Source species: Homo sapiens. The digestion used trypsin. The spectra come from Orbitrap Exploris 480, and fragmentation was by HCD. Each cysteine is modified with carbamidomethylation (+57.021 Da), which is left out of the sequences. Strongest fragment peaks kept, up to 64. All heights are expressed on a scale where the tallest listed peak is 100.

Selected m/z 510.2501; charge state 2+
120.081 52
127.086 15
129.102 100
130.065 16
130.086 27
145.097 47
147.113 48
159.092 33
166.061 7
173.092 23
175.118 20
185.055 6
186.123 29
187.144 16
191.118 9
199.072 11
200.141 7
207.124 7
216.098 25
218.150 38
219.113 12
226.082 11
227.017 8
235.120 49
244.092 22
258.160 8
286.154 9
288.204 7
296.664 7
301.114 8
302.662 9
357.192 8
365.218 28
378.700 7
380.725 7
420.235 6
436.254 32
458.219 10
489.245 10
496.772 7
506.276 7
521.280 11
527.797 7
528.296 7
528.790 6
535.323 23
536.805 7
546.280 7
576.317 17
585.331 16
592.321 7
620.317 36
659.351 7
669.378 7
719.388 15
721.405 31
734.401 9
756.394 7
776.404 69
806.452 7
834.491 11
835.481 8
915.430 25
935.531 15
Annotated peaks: imm(W) (159.092), y1 (175.118), a2 (216.098), b2-H2O (226.082), b2 (244.092), y2 (288.204), b3 (301.114), y3-NH3 (489.245), y3 (506.276), y4 (620.317), y5 (719.388), y6 (776.404)
Candidate peptides: {"NEGVNW(diox)LR": "90%"}
Modified residues: dioxidation on W6
Monoisotopic mass: 1018.4832 Da
Explained intensity: 23%
Bonds covered: 6 of 7
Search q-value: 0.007
Taxon: Homo sapiens
Residues the ladder does not order: N1-E2